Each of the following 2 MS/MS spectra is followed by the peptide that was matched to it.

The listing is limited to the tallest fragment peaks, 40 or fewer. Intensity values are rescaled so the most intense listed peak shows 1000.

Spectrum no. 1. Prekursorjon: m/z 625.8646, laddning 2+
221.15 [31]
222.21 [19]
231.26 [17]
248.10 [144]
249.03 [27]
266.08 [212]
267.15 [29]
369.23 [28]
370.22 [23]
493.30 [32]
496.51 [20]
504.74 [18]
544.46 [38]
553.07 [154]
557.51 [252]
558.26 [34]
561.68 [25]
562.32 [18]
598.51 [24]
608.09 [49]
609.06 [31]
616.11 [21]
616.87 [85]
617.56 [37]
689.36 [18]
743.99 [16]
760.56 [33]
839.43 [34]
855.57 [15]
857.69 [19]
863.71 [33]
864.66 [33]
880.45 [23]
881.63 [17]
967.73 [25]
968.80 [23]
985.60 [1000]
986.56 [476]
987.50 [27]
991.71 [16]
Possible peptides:
* HKPKATAEQLK, confident, 99%
Protein: Albumin (Alb, P07724); Protein positions: 559-569
Annotation:
248.10	b2-18
266.08	b2
493.30	y9^2
544.46	b5-18
553.07	b10^2
557.51	y10^2
616.87	p-18^2
760.56	y7
863.71	b8
967.73	y9-18
985.60	y9
986.56	y9 isotope

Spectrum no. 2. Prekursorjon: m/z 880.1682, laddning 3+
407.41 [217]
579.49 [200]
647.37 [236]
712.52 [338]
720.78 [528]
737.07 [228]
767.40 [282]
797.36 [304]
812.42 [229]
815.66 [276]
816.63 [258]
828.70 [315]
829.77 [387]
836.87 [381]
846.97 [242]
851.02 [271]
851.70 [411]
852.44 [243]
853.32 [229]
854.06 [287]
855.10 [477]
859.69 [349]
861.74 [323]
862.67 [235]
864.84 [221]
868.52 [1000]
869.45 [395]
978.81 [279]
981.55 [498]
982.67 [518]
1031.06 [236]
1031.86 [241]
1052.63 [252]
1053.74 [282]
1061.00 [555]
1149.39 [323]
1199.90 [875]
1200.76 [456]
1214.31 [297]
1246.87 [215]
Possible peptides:
* IVEAVKKLDQDTVFALANYILFK, fairly confident, 90%
Annotation:
407.41	y3
720.78	b13^2
797.36	y6
829.77	b15^2
868.52	y7
869.45	y7 isotope
978.81	b18^2
981.55	y8
1052.63	y9
1149.39	y20^2
1199.90	y10
1200.76	y10 isotope
1246.87	b22^2

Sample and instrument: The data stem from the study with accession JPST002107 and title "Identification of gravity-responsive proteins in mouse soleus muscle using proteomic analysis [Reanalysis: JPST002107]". Sample species: Mus musculus. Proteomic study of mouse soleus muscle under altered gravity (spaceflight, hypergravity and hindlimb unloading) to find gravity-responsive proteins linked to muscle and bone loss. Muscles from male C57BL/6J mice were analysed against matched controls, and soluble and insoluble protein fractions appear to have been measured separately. The digest was prepared with trypsin. Acquisition: CID on LTQ Orbitrap Elite. The fragment scans are low resolution (about ±0.5 m/z).